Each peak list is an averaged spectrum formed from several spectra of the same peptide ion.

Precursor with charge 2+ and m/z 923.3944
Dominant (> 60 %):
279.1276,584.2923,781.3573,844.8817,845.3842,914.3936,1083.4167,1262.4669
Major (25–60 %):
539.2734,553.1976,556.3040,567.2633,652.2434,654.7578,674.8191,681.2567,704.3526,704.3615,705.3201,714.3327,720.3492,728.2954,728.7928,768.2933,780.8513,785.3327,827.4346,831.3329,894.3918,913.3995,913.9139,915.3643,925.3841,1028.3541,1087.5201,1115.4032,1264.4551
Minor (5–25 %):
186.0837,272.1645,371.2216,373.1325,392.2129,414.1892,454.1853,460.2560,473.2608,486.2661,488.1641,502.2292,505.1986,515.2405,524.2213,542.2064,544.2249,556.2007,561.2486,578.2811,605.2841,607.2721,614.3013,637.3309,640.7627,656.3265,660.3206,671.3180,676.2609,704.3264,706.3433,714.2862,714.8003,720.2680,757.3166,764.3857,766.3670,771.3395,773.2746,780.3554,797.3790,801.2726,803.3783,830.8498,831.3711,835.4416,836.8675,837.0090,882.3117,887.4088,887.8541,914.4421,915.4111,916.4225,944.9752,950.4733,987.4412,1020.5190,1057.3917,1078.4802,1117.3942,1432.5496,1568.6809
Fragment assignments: 553.1976 -> y4; 681.2567 -> y5; 768.2933 -> y6; 1028.3541 -> y8; 1115.4032 -> y9; 1262.4669 -> y10; 1432.5496 -> y12; 830.8498 -> y14++; 887.8541 -> y15++; 186.0837 -> b2; 414.1892 -> b4; 584.2923 -> b6; 1078.4802 -> b10; 882.3117 -> y7-NH3; 454.1853 -> b5-NH3; 567.2633 -> b6-NH3; 714.3327 -> b7-NH3; 556.3040 -> a6; 914.3936 -> parent-H2O++
Leading candidate: ANLDGIFSEMSQC[Carbamidomethyl]MDK
Match probability: 99%
Mods: carbamidomethylation on C13
Formula: C75H120N20O28S3
Monoisotopic mass: 1844.7743 Da
Stretches of unproven order: L3-D4, G5-I6, E9-M10, C13-K16

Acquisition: The sample is from Zea mays. Precursors were fragmented using CID.